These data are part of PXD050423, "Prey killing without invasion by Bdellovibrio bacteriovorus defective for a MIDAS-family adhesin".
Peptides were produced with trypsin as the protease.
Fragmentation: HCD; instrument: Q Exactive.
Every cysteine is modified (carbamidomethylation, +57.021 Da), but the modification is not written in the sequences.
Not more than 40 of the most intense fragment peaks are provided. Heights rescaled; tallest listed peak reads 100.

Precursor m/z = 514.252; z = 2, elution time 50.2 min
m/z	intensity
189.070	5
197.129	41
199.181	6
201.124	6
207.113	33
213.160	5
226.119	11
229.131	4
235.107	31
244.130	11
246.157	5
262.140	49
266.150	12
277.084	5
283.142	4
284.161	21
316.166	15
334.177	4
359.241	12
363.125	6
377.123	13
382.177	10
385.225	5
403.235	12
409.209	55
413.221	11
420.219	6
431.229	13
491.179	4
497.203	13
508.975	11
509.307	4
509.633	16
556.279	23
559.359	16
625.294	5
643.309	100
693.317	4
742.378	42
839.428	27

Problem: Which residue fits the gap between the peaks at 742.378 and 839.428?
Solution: Spacing 97.050 -> proline (P), residue mass 97.053.

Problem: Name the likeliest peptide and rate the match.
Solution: GMPVSFFDK
Probability correct: 99%

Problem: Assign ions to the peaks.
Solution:
m/z 189.070: b2
m/z 197.129: internal PV
m/z 207.113: internal SF-CO
m/z 235.107: internal SF
m/z 244.130: y2-H2O
m/z 262.140: y2
m/z 266.150: internal PVS-H2O
m/z 284.161: internal PVS
m/z 316.166: internal VSF-H2O
m/z 334.177: internal VSF
m/z 382.177: internal SFF
m/z 409.209: y3
m/z 420.219: y7++
m/z 431.229: internal PVSF
m/z 497.203: internal SFFD
m/z 556.279: y4
m/z 625.294: y5-H2O
m/z 643.309: y5
m/z 742.378: y6
m/z 839.428: y7

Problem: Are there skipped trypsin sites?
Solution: There are none.

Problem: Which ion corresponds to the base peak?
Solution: m/z 643.309 is identified as y5, representing the last 5 residues (SFFDK), charge 1+.